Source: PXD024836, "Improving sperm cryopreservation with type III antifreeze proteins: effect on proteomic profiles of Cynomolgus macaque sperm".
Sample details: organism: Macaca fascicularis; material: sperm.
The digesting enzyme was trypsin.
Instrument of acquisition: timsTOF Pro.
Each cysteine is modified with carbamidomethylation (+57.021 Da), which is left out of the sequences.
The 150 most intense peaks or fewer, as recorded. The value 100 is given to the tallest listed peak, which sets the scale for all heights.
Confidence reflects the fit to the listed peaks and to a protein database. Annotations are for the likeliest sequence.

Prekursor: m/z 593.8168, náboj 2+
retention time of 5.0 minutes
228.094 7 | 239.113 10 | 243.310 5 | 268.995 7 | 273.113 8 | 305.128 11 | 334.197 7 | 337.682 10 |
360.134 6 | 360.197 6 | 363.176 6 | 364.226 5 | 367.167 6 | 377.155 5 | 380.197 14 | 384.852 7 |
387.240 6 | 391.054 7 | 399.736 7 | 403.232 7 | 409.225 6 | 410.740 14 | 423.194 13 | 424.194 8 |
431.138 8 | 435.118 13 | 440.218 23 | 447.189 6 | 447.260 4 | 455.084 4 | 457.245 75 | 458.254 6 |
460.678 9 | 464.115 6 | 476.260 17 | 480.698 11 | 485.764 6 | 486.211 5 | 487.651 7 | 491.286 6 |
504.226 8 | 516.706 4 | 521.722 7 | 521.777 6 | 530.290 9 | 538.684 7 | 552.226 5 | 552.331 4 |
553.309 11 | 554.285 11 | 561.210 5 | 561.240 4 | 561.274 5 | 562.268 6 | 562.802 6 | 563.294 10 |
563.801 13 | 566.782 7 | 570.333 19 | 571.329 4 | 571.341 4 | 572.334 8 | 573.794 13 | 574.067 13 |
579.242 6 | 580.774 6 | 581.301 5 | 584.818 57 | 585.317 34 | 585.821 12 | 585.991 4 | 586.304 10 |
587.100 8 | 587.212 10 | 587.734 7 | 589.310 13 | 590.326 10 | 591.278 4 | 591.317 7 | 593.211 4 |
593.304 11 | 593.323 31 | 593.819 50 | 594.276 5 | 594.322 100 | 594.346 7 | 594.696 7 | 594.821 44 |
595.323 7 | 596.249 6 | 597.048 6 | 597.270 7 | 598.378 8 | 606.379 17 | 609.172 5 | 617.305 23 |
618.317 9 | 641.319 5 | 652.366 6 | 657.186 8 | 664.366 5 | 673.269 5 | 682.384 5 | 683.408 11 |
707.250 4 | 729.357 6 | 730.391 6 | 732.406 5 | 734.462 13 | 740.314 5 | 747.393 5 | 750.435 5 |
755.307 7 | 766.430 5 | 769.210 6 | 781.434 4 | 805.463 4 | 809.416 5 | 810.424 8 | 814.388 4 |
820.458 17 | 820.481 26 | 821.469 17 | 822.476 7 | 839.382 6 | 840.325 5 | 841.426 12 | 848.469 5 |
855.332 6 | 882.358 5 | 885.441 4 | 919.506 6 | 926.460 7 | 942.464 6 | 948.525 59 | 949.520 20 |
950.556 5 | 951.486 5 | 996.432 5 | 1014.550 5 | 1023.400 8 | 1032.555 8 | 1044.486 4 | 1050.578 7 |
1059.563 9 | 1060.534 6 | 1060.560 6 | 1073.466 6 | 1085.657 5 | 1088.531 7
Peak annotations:
360.197,y3 +QGR
457.245,y4 +P
570.333,y5 +L
683.408,y6 +I
820.481,y7 +H
410.740,y7^2+
948.525,y8 +Q
239.113,b2 +HT
367.167,b3 +Q
504.226,b4 +H
617.305,b5 +I
730.391,b6 +L
440.218,y4-NH3
553.309,y5-NH3
1032.555,y9-NH3
486.211,b4-H2O
810.424,b7-NH3
589.310,a5
584.818,p-H2O^2+
593.819,p^2+
571.341,y5 isotope
585.317,p-H2O^2+ isotope
585.821,p-H2O^2+ 2nd isotope
949.520,y8 isotope
Top hit: HTQHILPQGR
Est. probability: 99%
Close rivals: nothing close
Theoretical neutral mass: 1185.6367 Da; Explained intensity: 33%; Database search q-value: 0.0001; Neutral mass: 1185.619 Da; Peptide ends: one end was not made by the enzyme; Residues whose order the peaks leave open: H1-T2, Q8-R10